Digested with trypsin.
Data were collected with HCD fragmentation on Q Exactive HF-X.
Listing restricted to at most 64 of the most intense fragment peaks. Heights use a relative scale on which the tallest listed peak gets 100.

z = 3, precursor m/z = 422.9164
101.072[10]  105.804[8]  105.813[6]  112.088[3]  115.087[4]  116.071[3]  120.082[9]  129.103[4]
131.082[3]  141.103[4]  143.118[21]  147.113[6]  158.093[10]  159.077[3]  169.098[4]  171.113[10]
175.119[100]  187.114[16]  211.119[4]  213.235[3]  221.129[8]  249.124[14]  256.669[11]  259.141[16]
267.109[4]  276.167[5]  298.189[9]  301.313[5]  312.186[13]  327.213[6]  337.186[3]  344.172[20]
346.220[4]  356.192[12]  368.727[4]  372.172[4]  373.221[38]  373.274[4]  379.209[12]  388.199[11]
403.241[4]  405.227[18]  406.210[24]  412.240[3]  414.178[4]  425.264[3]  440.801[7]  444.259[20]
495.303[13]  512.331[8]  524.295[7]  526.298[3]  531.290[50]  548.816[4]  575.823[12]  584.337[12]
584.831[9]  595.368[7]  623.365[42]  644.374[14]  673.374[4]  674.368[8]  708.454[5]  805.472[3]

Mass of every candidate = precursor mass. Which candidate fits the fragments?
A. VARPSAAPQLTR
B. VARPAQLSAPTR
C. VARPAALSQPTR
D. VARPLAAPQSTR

B fits best.

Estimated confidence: 99%
What each peak is: 101.072 (imm Q) | 112.088 (imm R-NH3) | 131.082 (int SA-CO) | 141.103 (int PA-CO) | 143.118 (a2) | 158.093 (y1-NH3) | 159.077 (int SA) | 169.098 (int PA) | 171.113 (b2) | 175.119 (y1) | 187.114 (y3++) | 259.141 (y2-NH3) | 276.167 (y2) | 312.186 (b6++) | 327.213 (b3) | 356.192 (y3-NH3) | 368.727 (b7++) | 373.221 (y3) | 403.241 (b8-H2O++) | 412.240 (b8++) | 444.259 (y4) | 495.303 (b5) | 531.290 (y5) | 548.816 (y10++) | 575.823 (y11-NH3++) | 584.337 (y11++) | 595.368 (a6) | 623.365 (b6) | 644.374 (y6) | 805.472 (b8-H2O)